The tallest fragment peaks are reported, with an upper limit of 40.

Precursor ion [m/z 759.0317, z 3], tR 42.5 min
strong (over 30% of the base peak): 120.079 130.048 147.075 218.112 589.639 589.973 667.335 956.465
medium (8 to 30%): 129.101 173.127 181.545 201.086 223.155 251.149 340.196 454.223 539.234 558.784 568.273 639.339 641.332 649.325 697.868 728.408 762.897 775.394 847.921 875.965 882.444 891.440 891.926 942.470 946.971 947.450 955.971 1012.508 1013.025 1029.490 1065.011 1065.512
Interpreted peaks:
ion	m/z
immonium F	120.079
y1-NH3	130.048
y1	147.075
y2-NH3	201.086
y2	218.112
int PGGK	340.196
b4	454.223
b12-H2O^2	558.784
b6	568.273
a7	639.339
b13^2	641.332
b7-H2O	649.325
b7	667.335
b14^2	697.868
b17^2	847.921
b18-H2O^2	882.444
b18^2	891.440
b19-H2O^2	946.971
b19-NH3^2	947.450
b19^2	955.971
b19^2+i	956.465
b20^2	1029.490
b21^2	1065.011
b21^2+i	1065.512
Ranking:
- KGMHGGVPGGKQFIENGSEFAQ (90%)
Modifications: none
Monoisotopic mass: 2274.0852 Da
Mass error: -5.2 ppm
Cleavages seen: 10 of 21
Protein: Extracellular glycoprotein lacritin (LACRT, Q9GZZ8)
Position in protein: 104-125
Organism: Homo sapiens
Precursor neutral mass: 2274.073 Da
Residues whose order the peaks leave open: K1-H4, P8-F13, E15-G17

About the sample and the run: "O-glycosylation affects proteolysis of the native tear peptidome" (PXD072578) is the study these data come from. The material is from Homo sapiens. The samples were not digested with a protease. The instrument in this experiment was Orbitrap Eclipse; ions were fragmented by HCD.